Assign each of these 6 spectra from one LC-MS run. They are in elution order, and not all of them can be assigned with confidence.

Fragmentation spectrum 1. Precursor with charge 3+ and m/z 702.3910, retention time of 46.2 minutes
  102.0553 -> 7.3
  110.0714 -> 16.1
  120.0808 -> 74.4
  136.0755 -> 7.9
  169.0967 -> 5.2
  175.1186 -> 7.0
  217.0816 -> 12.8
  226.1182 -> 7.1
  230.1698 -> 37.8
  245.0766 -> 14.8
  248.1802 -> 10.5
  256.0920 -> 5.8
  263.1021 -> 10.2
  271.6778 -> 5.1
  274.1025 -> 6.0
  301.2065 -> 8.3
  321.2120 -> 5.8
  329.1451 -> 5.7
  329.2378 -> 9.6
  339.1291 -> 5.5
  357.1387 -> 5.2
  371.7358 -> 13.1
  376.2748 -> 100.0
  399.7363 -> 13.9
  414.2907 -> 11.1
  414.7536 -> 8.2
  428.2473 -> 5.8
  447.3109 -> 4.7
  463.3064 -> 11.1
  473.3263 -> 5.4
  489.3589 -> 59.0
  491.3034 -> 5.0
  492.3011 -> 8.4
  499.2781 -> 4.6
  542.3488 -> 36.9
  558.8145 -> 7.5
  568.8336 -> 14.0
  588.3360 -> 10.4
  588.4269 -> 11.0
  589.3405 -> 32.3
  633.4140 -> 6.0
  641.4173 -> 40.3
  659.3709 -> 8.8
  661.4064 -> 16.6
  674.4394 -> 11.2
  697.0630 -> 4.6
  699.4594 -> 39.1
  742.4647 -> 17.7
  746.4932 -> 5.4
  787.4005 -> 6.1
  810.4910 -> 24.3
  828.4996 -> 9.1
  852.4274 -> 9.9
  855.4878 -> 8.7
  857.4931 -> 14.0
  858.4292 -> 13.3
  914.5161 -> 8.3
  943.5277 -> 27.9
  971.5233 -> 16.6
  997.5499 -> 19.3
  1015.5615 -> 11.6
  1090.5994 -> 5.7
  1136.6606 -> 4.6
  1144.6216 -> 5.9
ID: [TMT6plex]-ALQVTDGTFDEE[Dehydrated]VLK[TMT6plex], favoured; or [TMT6plex]-ALQVTDGTFDE[Dehydrated]EVLK[TMT6plex], outside chance
Interpreted peaks (best match):
  102.0553 -> 7.3 immonium E
  110.0714 -> 16.1 ?
  120.0808 -> 74.4 immonium F
  136.0755 -> 7.9 ?
  169.0967 -> 5.2 ?
  175.1186 -> 7.0 ?
  217.0816 -> 12.8 int. TD
  226.1182 -> 7.1 ?
  230.1698 -> 37.8 cleaved tag
  245.0766 -> 14.8 int. DE
  248.1802 -> 10.5 ?
  256.0920 -> 5.8 int. TDG-H2O
  263.1021 -> 10.2 int. FD
  271.6778 -> 5.1 ?
  274.1025 -> 6.0 int. TDG
  301.2065 -> 8.3 b_1
  321.2120 -> 5.8 ?
  329.1451 -> 5.7 ?
  329.2378 -> 9.6 ?
  339.1291 -> 5.5 ?
  357.1387 -> 5.2 ?
  371.7358 -> 13.1 ?
  376.2748 -> 100.0 y_1
  399.7363 -> 13.9 ?
  414.2907 -> 11.1 b_2
  414.7536 -> 8.2 y_5++
  428.2473 -> 5.8 ?
  447.3109 -> 4.7 ?
  463.3064 -> 11.1 ?
  473.3263 -> 5.4 ?
  489.3589 -> 59.0 y_2
  491.3034 -> 5.0 ?
  492.3011 -> 8.4 ?
  499.2781 -> 4.6 ?
  542.3488 -> 36.9 b_3
  558.8145 -> 7.5 ?
  568.8336 -> 14.0 ?
  588.3360 -> 10.4 ?
  588.4269 -> 11.0 y_3
  589.3405 -> 32.3 ?
  633.4140 -> 6.0 ?
  641.4173 -> 40.3 b_4
  659.3709 -> 8.8 ?
  661.4064 -> 16.6 ?
  674.4394 -> 11.2 ?
  697.0630 -> 4.6 ?
  699.4594 -> 39.1 y_4
  742.4647 -> 17.7 b_5
  746.4932 -> 5.4 ?
  787.4005 -> 6.1 ?
  810.4910 -> 24.3 y_5-H2O
  828.4996 -> 9.1 y_5
  852.4274 -> 9.9 ?
  855.4878 -> 8.7 ?
  857.4931 -> 14.0 b_6
  858.4292 -> 13.3 ?
  914.5161 -> 8.3 b_7
  943.5277 -> 27.9 y_6
  971.5233 -> 16.6 ?
  997.5499 -> 19.3 b_8-H2O
  1015.5615 -> 11.6 b_8
  1090.5994 -> 5.7 y_7
  1136.6606 -> 4.6 ?
  1144.6216 -> 5.9 b_9-H2O

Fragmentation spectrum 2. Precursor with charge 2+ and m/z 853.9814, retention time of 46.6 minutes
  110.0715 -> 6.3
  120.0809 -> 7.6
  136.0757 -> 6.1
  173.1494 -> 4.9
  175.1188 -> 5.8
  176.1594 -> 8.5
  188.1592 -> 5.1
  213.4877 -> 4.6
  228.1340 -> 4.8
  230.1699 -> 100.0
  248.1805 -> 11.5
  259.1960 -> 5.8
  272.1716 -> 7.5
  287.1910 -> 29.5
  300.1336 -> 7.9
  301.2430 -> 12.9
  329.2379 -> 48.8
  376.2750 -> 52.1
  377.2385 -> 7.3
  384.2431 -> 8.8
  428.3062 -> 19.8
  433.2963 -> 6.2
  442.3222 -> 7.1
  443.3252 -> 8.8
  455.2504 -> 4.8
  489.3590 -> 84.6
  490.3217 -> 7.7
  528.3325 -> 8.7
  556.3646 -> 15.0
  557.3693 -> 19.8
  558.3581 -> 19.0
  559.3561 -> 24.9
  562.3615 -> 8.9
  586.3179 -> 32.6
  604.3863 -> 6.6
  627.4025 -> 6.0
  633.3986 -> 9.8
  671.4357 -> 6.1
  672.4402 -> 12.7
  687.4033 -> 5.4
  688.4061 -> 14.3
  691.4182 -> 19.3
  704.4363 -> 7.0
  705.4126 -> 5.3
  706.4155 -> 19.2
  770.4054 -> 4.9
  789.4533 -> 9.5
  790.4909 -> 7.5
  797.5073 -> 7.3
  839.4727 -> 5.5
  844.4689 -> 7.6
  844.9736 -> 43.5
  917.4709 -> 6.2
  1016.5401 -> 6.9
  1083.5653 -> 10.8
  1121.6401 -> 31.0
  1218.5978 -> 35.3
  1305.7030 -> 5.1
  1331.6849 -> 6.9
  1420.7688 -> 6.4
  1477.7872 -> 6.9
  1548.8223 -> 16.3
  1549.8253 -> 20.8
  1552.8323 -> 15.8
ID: [TMT6plex]-GPW[Oxidation]PSFVSDIK[TMT6plex], favoured
Interpreted peaks:
  110.0715 -> 6.3 ?
  120.0809 -> 7.6 immonium F
  136.0757 -> 6.1 ?
  173.1494 -> 4.9 ?
  175.1188 -> 5.8 ?
  176.1594 -> 8.5 ?
  188.1592 -> 5.1 ?
  213.4877 -> 4.6 ?
  228.1340 -> 4.8 ?
  230.1699 -> 100.0 cleaved tag
  248.1805 -> 11.5 ?
  259.1960 -> 5.8 a_1
  272.1716 -> 7.5 ?
  287.1910 -> 29.5 b_1
  300.1336 -> 7.9 int. PW[Oxidation]
  301.2430 -> 12.9 ?
  329.2379 -> 48.8 ?
  376.2750 -> 52.1 y_1
  377.2385 -> 7.3 ?
  384.2431 -> 8.8 b_2
  428.3062 -> 19.8 ?
  433.2963 -> 6.2 ?
  442.3222 -> 7.1 ?
  443.3252 -> 8.8 ?
  455.2504 -> 4.8 ?
  489.3590 -> 84.6 y_2
  490.3217 -> 7.7 ?
  528.3325 -> 8.7 ?
  556.3646 -> 15.0 ?
  557.3693 -> 19.8 ?
  558.3581 -> 19.0 ?
  559.3561 -> 24.9 ?
  562.3615 -> 8.9 ?
  586.3179 -> 32.6 b_3
  604.3863 -> 6.6 y_3
  627.4025 -> 6.0 ?
  633.3986 -> 9.8 ?
  671.4357 -> 6.1 ?
  672.4402 -> 12.7 ?
  687.4033 -> 5.4 ?
  688.4061 -> 14.3 ?
  691.4182 -> 19.3 y_4
  704.4363 -> 7.0 ?
  705.4126 -> 5.3 ?
  706.4155 -> 19.2 ?
  770.4054 -> 4.9 b_5
  789.4533 -> 9.5 ?
  790.4909 -> 7.5 y_5
  797.5073 -> 7.3 ?
  839.4727 -> 5.5 ?
  844.4689 -> 7.6 ?
  844.9736 -> 43.5 precursor-H2O++
  917.4709 -> 6.2 b_6
  1016.5401 -> 6.9 b_7
  1083.5653 -> 10.8 ?
  1121.6401 -> 31.0 y_8
  1218.5978 -> 35.3 b_9
  1305.7030 -> 5.1 y_9-H2O
  1331.6849 -> 6.9 b_10
  1420.7688 -> 6.4 y_10
  1477.7872 -> 6.9 ?
  1548.8223 -> 16.3 ?
  1549.8253 -> 20.8 ?
  1552.8323 -> 15.8 ?

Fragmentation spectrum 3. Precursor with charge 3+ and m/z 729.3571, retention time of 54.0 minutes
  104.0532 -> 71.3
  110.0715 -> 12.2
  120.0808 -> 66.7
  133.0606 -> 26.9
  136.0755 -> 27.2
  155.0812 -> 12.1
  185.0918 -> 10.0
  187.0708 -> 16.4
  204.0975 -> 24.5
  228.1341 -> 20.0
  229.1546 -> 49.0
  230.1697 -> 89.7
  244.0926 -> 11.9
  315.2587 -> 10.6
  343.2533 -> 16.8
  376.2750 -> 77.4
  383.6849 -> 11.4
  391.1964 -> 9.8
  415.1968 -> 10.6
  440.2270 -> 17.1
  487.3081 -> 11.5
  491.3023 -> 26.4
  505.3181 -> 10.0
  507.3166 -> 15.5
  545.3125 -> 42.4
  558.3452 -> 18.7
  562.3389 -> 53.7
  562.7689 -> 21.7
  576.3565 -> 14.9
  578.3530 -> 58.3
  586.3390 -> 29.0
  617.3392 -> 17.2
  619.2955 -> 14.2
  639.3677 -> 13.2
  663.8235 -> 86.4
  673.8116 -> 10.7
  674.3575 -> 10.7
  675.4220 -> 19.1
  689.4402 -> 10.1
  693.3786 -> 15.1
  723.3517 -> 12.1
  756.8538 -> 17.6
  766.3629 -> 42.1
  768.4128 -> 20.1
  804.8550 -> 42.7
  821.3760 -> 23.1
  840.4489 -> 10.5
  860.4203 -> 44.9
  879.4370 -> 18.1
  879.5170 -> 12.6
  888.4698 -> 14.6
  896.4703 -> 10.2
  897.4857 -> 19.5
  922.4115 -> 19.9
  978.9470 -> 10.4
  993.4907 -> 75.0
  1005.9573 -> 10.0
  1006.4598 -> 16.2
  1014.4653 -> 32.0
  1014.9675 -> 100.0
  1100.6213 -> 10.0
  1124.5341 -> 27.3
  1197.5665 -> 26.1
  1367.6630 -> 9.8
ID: unknown

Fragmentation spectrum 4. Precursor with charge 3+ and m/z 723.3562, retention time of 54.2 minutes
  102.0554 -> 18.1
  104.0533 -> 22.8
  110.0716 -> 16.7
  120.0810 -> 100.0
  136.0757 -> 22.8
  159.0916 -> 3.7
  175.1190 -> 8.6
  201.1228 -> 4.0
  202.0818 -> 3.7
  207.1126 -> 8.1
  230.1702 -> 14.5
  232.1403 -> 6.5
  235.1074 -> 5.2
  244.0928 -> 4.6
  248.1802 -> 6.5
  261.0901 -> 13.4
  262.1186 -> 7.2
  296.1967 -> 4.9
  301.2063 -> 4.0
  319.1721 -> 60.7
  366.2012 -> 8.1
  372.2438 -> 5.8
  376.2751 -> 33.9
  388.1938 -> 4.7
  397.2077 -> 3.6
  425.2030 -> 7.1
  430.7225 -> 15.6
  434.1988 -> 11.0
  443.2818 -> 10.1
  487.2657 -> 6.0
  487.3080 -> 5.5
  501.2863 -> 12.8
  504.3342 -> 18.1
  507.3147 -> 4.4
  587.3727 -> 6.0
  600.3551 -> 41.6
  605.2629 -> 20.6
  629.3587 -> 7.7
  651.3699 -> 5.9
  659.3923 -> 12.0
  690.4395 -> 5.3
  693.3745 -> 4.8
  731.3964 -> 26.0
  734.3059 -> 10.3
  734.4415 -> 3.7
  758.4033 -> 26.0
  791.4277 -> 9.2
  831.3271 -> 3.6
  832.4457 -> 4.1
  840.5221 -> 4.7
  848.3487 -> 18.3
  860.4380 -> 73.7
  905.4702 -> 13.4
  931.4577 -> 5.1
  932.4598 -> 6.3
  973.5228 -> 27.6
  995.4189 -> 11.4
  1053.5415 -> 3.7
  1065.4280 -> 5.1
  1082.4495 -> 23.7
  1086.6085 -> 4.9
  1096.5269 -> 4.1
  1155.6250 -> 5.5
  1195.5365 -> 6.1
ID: [TMT6plex]-AAEVMELLSFNEGNN[Deamidated]SGR, secure
Interpreted peaks:
  102.0554 -> 18.1 immonium E
  104.0533 -> 22.8 immonium M
  110.0716 -> 16.7 ?
  120.0810 -> 100.0 immonium F
  136.0757 -> 22.8 ?
  159.0916 -> 3.7 ?
  175.1190 -> 8.6 y_1
  201.1228 -> 4.0 int. LS
  202.0818 -> 3.7 ?
  207.1126 -> 8.1 int. SF-CO
  230.1702 -> 14.5 cleaved tag
  232.1403 -> 6.5 y_2
  235.1074 -> 5.2 int. SF
  244.0928 -> 4.6 int. NE
  248.1802 -> 6.5 ?
  261.0901 -> 13.4 int. ME
  262.1186 -> 7.2 int. FN
  296.1967 -> 4.9 ?
  301.2063 -> 4.0 b_1
  319.1721 -> 60.7 y_3
  366.2012 -> 8.1 ?
  372.2438 -> 5.8 b_2
  376.2751 -> 33.9 ?
  388.1938 -> 4.7 ?
  397.2077 -> 3.6 ?
  425.2030 -> 7.1 ?
  430.7225 -> 15.6 ?
  434.1988 -> 11.0 y_4
  443.2818 -> 10.1 ?
  487.2657 -> 6.0 ?
  487.3080 -> 5.5 ?
  501.2863 -> 12.8 b_3
  504.3342 -> 18.1 ?
  507.3147 -> 4.4 ?
  587.3727 -> 6.0 ?
  600.3551 -> 41.6 b_4
  605.2629 -> 20.6 y_6
  629.3587 -> 7.7 ?
  651.3699 -> 5.9 ?
  659.3923 -> 12.0 ?
  690.4395 -> 5.3 ?
  693.3745 -> 4.8 ?
  731.3964 -> 26.0 b_5
  734.3059 -> 10.3 y_7
  734.4415 -> 3.7 ?
  758.4033 -> 26.0 ?
  791.4277 -> 9.2 ?
  831.3271 -> 3.6 y_8-NH3
  832.4457 -> 4.1 a_6
  840.5221 -> 4.7 ?
  848.3487 -> 18.3 y_8
  860.4380 -> 73.7 b_6
  905.4702 -> 13.4 ?
  931.4577 -> 5.1 ?
  932.4598 -> 6.3 ?
  973.5228 -> 27.6 b_7
  995.4189 -> 11.4 y_9
  1053.5415 -> 3.7 ?
  1065.4280 -> 5.1 y_10-NH3
  1082.4495 -> 23.7 y_10
  1086.6085 -> 4.9 b_8
  1096.5269 -> 4.1 ?
  1155.6250 -> 5.5 b_9-H2O
  1195.5365 -> 6.1 y_11

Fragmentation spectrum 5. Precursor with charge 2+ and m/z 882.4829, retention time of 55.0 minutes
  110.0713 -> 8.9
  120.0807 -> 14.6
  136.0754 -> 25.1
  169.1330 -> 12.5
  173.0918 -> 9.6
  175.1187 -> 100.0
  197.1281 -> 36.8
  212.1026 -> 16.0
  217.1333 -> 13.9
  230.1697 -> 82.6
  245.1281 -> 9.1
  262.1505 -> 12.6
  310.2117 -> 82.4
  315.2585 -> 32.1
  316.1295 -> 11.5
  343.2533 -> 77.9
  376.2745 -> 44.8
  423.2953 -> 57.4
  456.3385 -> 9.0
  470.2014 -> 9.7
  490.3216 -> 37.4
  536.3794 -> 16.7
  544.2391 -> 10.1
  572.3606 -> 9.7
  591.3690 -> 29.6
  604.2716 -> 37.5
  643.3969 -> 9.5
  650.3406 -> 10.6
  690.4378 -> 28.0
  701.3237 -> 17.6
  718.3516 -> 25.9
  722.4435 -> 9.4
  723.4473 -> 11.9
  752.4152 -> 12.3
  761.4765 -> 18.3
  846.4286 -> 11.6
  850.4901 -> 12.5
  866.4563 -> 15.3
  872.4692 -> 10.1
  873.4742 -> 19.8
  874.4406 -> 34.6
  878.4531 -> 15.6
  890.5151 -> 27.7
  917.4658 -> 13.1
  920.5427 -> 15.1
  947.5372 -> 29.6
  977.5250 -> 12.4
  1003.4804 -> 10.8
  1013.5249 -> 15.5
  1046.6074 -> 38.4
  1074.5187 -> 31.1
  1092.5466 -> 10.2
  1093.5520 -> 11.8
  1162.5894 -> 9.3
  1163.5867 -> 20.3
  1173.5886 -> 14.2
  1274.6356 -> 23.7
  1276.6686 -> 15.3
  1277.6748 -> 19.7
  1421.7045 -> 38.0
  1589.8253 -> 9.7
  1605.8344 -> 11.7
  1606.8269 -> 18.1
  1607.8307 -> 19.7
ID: [TMT6plex]-LFTVAEGVPW[Dioxidation]LDR, probable
Interpreted peaks:
  110.0713 -> 8.9 ?
  120.0807 -> 14.6 immonium F
  136.0754 -> 25.1 ?
  169.1330 -> 12.5 int. VP-CO
  173.0918 -> 9.6 ?
  175.1187 -> 100.0 y_1
  197.1281 -> 36.8 int. VP
  212.1026 -> 16.0 ?
  217.1333 -> 13.9 ?
  230.1697 -> 82.6 cleaved tag
  245.1281 -> 9.1 ?
  262.1505 -> 12.6 ?
  310.2117 -> 82.4 ?
  315.2585 -> 32.1 a_1
  316.1295 -> 11.5 int. PW[Dioxidation]
  343.2533 -> 77.9 b_1
  376.2745 -> 44.8 ?
  423.2953 -> 57.4 ?
  456.3385 -> 9.0 ?
  470.2014 -> 9.7 ?
  490.3216 -> 37.4 b_2
  536.3794 -> 16.7 ?
  544.2391 -> 10.1 int. PW[Dioxidation]LD
  572.3606 -> 9.7 ?
  591.3690 -> 29.6 b_3
  604.2716 -> 37.5 y_4-NH3
  643.3969 -> 9.5 ?
  650.3406 -> 10.6 ?
  690.4378 -> 28.0 b_4
  701.3237 -> 17.6 y_5-NH3
  718.3516 -> 25.9 y_5
  722.4435 -> 9.4 ?
  723.4473 -> 11.9 ?
  752.4152 -> 12.3 ?
  761.4765 -> 18.3 b_5
  846.4286 -> 11.6 ?
  850.4901 -> 12.5 ?
  866.4563 -> 15.3 ?
  872.4692 -> 10.1 ?
  873.4742 -> 19.8 precursor-H2O++
  874.4406 -> 34.6 y_7
  878.4531 -> 15.6 ?
  890.5151 -> 27.7 b_6
  917.4658 -> 13.1 ?
  920.5427 -> 15.1 ?
  947.5372 -> 29.6 b_7
  977.5250 -> 12.4 ?
  1003.4804 -> 10.8 y_8
  1013.5249 -> 15.5 ?
  1046.6074 -> 38.4 b_8
  1074.5187 -> 31.1 y_9
  1092.5466 -> 10.2 ?
  1093.5520 -> 11.8 ?
  1162.5894 -> 9.3 ?
  1163.5867 -> 20.3 ?
  1173.5886 -> 14.2 y_10
  1274.6356 -> 23.7 y_11
  1276.6686 -> 15.3 ?
  1277.6748 -> 19.7 ?
  1421.7045 -> 38.0 y_12
  1589.8253 -> 9.7 b_12
  1605.8344 -> 11.7 ?
  1606.8269 -> 18.1 ?
  1607.8307 -> 19.7 ?

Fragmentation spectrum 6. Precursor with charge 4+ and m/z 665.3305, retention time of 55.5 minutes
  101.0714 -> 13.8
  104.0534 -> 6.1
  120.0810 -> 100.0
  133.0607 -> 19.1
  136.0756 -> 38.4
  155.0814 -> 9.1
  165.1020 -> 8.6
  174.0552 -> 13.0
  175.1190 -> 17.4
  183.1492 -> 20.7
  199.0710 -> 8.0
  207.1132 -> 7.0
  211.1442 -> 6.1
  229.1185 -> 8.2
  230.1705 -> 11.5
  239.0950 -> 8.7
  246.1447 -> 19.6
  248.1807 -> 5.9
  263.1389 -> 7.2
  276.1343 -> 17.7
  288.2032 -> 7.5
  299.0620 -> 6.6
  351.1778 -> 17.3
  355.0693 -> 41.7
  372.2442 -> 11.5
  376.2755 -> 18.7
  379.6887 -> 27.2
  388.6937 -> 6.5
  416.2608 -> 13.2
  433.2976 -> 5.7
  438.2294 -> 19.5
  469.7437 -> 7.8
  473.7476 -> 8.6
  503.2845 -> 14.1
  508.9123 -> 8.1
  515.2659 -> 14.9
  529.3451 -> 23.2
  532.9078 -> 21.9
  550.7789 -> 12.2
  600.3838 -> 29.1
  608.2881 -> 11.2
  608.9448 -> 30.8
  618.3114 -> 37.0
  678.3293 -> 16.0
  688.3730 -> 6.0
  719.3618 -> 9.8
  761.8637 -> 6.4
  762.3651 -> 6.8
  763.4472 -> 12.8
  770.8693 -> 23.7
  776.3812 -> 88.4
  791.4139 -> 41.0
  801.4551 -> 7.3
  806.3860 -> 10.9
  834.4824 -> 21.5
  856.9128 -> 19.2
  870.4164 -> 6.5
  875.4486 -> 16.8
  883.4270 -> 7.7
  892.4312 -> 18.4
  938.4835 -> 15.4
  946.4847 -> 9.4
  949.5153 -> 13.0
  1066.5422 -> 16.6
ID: unknown

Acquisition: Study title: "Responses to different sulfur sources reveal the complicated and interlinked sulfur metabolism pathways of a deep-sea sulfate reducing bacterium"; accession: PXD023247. Taxonomy: Oceanidesulfovibrio marinus. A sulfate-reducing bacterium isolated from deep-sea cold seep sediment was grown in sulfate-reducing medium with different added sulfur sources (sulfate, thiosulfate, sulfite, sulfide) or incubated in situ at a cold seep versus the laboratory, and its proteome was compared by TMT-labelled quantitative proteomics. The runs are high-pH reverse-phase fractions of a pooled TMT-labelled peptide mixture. Sample conditions: run type: fraction series; strain: CS1; material: cells. Protease: trypsin. Fragmentation by HCD; spectra measured on Q Exactive Plus.